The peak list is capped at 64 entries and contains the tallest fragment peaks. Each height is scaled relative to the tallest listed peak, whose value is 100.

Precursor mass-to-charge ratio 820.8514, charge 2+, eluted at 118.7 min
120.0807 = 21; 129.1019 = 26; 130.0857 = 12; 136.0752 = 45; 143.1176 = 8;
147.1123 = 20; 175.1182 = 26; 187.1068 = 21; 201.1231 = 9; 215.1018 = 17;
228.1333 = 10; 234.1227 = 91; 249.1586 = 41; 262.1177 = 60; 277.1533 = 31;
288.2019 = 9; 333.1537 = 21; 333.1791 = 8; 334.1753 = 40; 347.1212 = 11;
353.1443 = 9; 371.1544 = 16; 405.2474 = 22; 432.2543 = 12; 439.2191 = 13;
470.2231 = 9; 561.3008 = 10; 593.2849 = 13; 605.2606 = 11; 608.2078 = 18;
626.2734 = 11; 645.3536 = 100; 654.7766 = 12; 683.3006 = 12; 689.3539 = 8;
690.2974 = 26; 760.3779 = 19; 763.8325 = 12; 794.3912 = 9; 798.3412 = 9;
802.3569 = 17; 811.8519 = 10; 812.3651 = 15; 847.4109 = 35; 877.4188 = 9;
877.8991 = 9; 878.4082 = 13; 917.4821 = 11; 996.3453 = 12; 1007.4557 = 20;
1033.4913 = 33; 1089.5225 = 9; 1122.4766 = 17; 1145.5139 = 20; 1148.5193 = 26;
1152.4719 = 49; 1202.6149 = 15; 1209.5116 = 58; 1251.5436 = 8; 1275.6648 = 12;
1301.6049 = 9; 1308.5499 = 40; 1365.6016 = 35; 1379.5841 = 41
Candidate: [Carbamidomethyl]-GFAC[Carbamidomethyl]DWSDPSKGEK
Estimated confidence: medium, 80%
Precursor neutral mass: 1639.688 Da
Matched peaks:
y6: 645.3536
a2: 234.1227
b2: 262.1177
y12: 1379.5841
y8: 847.4109
y9: 1033.4913
y1-H2O: 129.1019
y12++: 690.2974
y10: 1148.5193
b3: 333.1537
Imm-F: 120.0807
y1: 147.1123
y7: 760.3779
b5: 608.2078
y13++: 763.8325
b8: 996.3453
y1-NH3: 130.0857
b11++: 654.7766
prec-H2O++: 811.8519
y3: 333.1791

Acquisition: Proteins were cut into peptides with trypsin. Spectra from Q Exactive, fragmentation method HCD.